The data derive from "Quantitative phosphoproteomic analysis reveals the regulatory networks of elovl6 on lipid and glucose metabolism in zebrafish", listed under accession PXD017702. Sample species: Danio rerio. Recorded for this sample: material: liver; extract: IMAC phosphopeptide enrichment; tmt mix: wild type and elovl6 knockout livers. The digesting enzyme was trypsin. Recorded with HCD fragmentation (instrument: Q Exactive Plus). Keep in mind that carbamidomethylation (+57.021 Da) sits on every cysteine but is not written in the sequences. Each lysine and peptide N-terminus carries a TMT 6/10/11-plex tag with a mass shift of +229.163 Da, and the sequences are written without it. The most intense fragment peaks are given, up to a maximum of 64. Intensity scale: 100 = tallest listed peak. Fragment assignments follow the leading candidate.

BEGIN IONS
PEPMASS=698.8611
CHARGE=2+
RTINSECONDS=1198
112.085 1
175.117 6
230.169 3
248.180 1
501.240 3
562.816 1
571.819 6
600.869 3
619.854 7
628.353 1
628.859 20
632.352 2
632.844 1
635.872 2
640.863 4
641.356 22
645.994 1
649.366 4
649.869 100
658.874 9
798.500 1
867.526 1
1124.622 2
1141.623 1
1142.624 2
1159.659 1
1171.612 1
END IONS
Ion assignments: y1 +R (175.117), b5 (798.500), y4-H3PO4 (501.240), b6-H3PO4 (867.526), b8-H3PO4 (1124.622), b8-H3PO4²⁺ (562.816), precursor-H3PO4²⁺ (649.869), imm. R-NH3 (112.085), tag ion (230.169)
Best candidate: GLLRES(+79.97)QER
Estimated probability: 0.90
Other candidates: none in contention
Elemental formula: C52[13C]4H99N17[15N]O21P; Bonds covered: 2 of 8; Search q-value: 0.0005; Source protein: Protein ITPRID2 isoform X1 (itprid2, A0AC58GHL7); Protein's organism: Danio rerio; Measured neutral mass: 1395.708 Da; Residues the ladder does not order: G1-E5, S6-E8